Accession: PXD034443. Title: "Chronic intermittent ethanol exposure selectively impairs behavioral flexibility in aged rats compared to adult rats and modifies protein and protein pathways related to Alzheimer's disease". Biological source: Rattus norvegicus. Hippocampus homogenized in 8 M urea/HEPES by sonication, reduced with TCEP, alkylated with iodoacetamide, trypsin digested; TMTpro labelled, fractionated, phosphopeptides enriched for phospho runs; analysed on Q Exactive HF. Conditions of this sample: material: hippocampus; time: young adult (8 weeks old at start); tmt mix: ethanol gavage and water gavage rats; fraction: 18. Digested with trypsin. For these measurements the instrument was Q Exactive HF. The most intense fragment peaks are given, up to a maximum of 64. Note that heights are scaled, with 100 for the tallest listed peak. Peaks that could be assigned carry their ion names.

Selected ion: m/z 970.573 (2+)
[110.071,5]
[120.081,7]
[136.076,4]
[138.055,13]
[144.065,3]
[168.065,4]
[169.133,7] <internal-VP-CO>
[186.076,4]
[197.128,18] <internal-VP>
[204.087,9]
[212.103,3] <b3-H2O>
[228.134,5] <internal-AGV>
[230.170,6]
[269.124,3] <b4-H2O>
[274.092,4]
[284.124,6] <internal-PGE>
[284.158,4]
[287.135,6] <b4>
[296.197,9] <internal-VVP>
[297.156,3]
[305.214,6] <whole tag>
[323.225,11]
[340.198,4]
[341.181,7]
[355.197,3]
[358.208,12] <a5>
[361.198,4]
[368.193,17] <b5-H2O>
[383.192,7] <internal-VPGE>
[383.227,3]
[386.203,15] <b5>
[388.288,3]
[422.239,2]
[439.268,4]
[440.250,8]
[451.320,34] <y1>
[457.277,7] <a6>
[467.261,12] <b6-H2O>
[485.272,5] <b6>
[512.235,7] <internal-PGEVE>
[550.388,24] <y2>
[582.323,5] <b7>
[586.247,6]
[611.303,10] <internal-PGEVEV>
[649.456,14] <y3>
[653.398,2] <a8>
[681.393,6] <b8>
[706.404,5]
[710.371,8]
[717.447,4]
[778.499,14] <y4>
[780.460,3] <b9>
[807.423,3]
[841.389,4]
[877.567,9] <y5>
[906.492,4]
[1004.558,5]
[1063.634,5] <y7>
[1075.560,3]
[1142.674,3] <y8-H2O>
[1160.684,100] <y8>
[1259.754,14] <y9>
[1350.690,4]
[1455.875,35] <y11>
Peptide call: GTAGVVPVVPGEVEVVK(tmtpro)
Confidence: 99%
Chemical formula: C82[13C]7H151N19[15N]2O26 | Calculated mass: 1939.1315 Da | Explained intensity: 72% | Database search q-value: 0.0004 | Species: Rattus norvegicus | Measured neutral mass: 1939.131 Da | Residues whose order the peaks leave open: G1-G4, G11-E12